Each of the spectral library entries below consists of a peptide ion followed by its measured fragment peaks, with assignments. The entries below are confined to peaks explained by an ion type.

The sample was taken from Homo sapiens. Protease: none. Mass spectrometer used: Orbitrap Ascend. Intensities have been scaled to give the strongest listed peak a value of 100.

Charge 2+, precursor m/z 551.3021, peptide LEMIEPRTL
132.102 8 y1
215.139 42 a2
243.134 47 b2
254.161 4 int. PR
374.175 12 b3
486.304 56 y4
615.346 26 y5
728.431 43 y6
859.472 100 y7
988.518 16 y8
ID confidence: near certain

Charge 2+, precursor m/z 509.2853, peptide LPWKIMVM
150.059 11 y1
183.149 11 a2
249.127 6 y2
412.237 5 int. PWK
525.314 9 b4
621.347 6 y5
656.359 5 int. PWKIM
755.429 10 int. PWKIMV
769.447 4 b6
807.427 18 y6
868.511 9 b7
904.486 100 y7
ID confidence: near certain

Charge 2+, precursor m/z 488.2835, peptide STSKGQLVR
161.093 2 a2
171.077 1 b2-H2O
175.119 4 y1
189.087 2 b2
258.109 2 b3-H2O
274.188 1 y2
387.272 1 y3
444.767 2 y8++
515.331 2 y4
572.352 21 y5
700.448 11 y6
770.458 1 y7-NH3
787.479 31 y7
975.559 100 precursor
ID confidence: near certain